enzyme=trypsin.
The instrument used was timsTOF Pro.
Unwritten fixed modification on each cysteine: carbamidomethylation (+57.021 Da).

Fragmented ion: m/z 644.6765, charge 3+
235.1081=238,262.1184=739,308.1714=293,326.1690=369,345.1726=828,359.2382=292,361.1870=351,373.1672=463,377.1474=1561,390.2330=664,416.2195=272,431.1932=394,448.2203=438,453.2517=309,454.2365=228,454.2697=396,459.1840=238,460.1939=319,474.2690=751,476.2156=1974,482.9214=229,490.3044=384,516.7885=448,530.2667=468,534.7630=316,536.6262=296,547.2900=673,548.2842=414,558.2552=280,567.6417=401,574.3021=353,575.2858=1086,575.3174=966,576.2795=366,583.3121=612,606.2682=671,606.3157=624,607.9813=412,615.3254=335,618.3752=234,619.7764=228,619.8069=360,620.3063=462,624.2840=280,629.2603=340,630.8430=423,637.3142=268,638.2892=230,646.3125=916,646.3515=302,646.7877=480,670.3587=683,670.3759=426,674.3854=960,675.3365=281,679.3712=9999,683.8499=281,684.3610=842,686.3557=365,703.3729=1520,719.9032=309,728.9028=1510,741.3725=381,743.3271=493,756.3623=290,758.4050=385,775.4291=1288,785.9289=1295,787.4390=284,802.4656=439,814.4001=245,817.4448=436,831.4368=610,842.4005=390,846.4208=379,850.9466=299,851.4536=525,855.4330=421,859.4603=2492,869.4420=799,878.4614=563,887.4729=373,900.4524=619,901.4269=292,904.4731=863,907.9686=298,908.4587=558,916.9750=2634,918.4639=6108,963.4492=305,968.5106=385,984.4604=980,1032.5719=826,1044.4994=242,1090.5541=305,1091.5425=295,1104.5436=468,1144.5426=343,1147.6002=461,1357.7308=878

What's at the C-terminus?
K, that is, lysine.

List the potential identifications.
VDFNVPLDKETGQVKDK
Confidence in the match: 0.99

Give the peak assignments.
390.2330 y3 +KDK
674.3854 y6 +GQV
775.4291 y7 +T
904.4731 y8 +E
1032.5719 y9 +K
516.7885 y9²⁺
1147.6002 y10 +D
574.3021 y10²⁺
630.8430 y11²⁺ +L
1357.7308 y12 +P
679.3712 y12²⁺
728.9028 y13²⁺ +V
785.9289 y14²⁺ +N
859.4603 y15²⁺ +F
916.9750 y16²⁺ +D
476.2156 b4
575.2858 b5 +V
900.4524 b8 +PLD
758.4050 y7-NH3
670.3587 y12-H2O²⁺
719.9032 y13-H2O²⁺
850.9466 y15-NH3²⁺
907.9686 y16-H2O²⁺
908.4587 y16-NH3²⁺
459.1840 b4-NH3
558.2552 b5-NH3
448.2203 a4
547.2900 a5
262.1184 internal-FN
326.1690 internal-PLD
361.1870 internal-FNV
377.1474 internal-DFN
454.2697 internal-PLDK
583.3121 internal-PLDKE
684.3610 internal-PLDKET
851.4536 y15-NH3²⁺ M+1

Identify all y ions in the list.
y3, y6, y7, y8, y9, y10, y11, y12, y13, y14, y15 and y16.

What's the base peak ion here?
m/z 679.3712: y12²⁺, the last 12 residues (PLDKETGQVKDK), charge 2+.

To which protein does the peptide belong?
Phosphoglycerate kinase (EDS130_LOCUS19870, A0A814P124, Adineta ricciae), residues 30 to 46; the same sequence is also encoded elsewhere (other genes: 2).